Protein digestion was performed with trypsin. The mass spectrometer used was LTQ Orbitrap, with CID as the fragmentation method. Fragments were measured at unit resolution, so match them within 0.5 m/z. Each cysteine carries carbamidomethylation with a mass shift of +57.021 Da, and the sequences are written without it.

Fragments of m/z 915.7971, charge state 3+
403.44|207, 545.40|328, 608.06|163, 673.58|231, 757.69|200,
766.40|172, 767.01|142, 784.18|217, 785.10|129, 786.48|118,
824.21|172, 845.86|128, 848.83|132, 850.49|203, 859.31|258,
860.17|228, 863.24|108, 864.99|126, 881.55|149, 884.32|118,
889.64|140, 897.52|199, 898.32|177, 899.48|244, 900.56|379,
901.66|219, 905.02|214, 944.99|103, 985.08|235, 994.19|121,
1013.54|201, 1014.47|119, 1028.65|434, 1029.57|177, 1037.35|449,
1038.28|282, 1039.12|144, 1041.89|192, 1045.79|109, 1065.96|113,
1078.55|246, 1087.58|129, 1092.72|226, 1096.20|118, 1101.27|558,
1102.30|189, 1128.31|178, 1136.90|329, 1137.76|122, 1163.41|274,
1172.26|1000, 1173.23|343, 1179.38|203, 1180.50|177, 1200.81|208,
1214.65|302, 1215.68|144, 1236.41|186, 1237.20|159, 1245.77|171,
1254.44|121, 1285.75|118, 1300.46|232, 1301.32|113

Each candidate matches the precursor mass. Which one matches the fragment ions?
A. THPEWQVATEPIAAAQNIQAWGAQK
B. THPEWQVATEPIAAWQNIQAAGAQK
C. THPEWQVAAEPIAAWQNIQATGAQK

It is B, THPEWQVATEPIAAWQNIQAAGAQK. Matched b and y ions stand at 15 for A, 22 for B and 7 for C.

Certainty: very strong
Assigned peaks: 1172.26: b21++ | 1101.27: b19++ | 1037.35: b18++ | 1028.65: y10 | 900.56: y9 | 1136.90: b20++ | 545.40: y6 | 1214.65: y11 | 1300.46: b24++ | 673.58: y7 | 901.66: y9 isotope | 784.18: y15++ | 1200.81: b22++ | 403.44: y4 | 850.49: a7 or b15-H2O++ | 1236.41: b23++ | 1029.57: y10 isotope | 766.40: b14++ | 608.06: y11++ | 1215.68: y11 isotope | 848.83: y16++ | 1254.44: y23++ | 786.48: y8 | 1285.75: y12